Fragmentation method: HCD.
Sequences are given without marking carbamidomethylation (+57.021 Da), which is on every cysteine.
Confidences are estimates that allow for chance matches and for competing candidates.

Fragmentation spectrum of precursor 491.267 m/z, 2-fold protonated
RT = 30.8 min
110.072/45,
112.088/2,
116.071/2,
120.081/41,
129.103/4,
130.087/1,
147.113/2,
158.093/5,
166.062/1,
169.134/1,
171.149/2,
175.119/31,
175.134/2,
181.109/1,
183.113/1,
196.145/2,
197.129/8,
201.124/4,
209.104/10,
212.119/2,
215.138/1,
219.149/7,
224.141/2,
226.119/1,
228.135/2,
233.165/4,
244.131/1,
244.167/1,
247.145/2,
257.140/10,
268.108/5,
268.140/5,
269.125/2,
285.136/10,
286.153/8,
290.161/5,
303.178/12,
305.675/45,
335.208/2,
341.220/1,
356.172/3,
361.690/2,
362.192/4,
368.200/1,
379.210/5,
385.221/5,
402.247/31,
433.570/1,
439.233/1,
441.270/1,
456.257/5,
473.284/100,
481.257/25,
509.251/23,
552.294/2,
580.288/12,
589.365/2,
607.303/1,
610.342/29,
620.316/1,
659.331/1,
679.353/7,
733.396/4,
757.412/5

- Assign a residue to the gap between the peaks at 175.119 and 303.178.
  Subtraction gives 128.059, which matches the residue mass of glutamine (Q) (128.059).

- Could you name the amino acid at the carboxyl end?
  R = arginine.

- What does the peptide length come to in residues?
  8 residues long.

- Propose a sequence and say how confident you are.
  (pyro)-QLFHAVQR, probability 99%

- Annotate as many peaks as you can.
  175.119 [y1], 303.178 [y2], 402.247 [y3], 473.284 [y4], 610.342 [y5], 305.675 [y5^2], 757.412 [y6], 379.210 [y6^2], 509.251 [b4], 580.288 [b5], 679.353 [b6], 158.093 [y1-NH3], 286.153 [y2-NH3], 385.221 [y3-NH3], 456.257 [y4-NH3], 197.129 [a2], 481.257 [a4], 552.294 [a5], 181.109 [internal HA-CO], 209.104 [internal HA], 228.135 [internal VQ], 257.140 [internal FH-CO], 285.136 [internal FH], 356.172 [internal FHA], 110.072 [immonium H], 112.088 [immonium R-NH3], 120.081 [immonium F]

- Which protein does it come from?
  Intraflagellar transport protein 81 homolog (IFT81, Q8WYA0), residues 232 to 239.

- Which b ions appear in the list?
  b4, b5 and b6.